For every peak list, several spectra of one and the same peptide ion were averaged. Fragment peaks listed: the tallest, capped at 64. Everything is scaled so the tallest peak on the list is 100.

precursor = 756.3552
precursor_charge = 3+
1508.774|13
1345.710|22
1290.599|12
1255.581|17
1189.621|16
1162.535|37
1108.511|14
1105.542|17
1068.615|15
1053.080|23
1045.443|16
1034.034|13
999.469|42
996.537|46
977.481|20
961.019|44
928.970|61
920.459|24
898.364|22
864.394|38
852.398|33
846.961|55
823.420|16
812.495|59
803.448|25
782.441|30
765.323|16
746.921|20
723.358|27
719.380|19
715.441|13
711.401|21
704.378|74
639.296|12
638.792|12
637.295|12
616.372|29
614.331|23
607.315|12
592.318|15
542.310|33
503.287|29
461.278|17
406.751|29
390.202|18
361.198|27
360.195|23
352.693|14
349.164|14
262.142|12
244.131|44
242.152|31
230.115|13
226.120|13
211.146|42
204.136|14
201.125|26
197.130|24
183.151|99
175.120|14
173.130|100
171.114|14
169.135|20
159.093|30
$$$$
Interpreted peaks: y8 = 999.47, b7 = 864.39, y9 = 1162.54, y7 = 852.40, imm. W = 159.09, y6 = 723.36, b8 = 977.48, b9 = 1105.54, y4 = 461.28, b6 = 765.32, y5 = 592.32, y2 = 204.14, y10 = 1290.60, y10-NH3(2+) = 637.30
Match: WDKGYDVLQYFEMMKEGK, probability 99%
Modifications: none; Monoisotopic mass: 2266.0439 Da; Matched intensity: 19%; Bonds covered: 10 of 17; Protein: Formate dehydrogenase-O major subunit (fdoG, P32176); Protein positions: 531-548; Species: Escherichia coli

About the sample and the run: Organism: Escherichia coli. The fragments were produced by HCD.